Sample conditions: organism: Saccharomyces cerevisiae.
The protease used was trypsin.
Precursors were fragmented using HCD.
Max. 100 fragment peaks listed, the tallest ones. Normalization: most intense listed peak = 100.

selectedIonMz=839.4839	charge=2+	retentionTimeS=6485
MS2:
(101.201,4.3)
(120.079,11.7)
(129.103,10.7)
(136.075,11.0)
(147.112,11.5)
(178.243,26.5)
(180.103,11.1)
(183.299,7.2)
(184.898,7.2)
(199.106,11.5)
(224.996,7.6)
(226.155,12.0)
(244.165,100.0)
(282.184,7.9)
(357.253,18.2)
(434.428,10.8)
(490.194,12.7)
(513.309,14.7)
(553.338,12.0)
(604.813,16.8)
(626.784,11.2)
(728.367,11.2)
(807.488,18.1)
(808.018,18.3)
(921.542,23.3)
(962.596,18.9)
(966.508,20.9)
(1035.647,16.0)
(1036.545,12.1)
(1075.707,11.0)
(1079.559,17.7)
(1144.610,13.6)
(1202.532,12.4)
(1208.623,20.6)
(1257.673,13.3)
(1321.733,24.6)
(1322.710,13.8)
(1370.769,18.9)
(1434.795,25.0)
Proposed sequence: LM[+15.9949]NDILHLIEILPK - 99%
Molecular formula: C77H132N18O21S
Theoretical neutral mass: 1676.9535 Da
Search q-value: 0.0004
Residues the ladder does not order: L1-D4, H7-L8, I9-E10
Matched peaks: 129.103 (y1-18), 147.112 (y1), 226.155 (y2-18), 244.165 (y2), 357.253 (y3), 490.194 (b4), 604.813 (b10^2+), 962.596 (y8), 966.508 (b8), 1075.707 (y9), 1208.623 (b10), 1321.733 (b11), 1434.795 (b12)